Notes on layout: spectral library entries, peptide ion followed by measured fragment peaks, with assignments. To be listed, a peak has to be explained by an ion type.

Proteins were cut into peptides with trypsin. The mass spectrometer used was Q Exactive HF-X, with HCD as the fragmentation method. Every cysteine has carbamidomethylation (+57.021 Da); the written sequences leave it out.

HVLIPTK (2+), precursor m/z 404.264
147.12  100 = y1
129.10  90 = y1-H2O
130.09  71 = y1-NH3
345.22  42 = y3
110.07  40 = imm. H
209.14  34 = a2
463.31  27 = b4
237.14  27 = b2
350.22  16 = b3
248.16  8 = y2
Estimated confidence: confident

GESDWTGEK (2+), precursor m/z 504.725
822.37  100 = y7
159.08  93 = a2
187.07  73 = b2
147.12  40 = y1
620.31  39 = y5
129.10  38 = y1-H2O
434.23  37 = y4
102.06  36 = imm. E
333.18  28 = y3
130.09  22 = y1-NH3
735.34  20 = y6
Estimated confidence: confident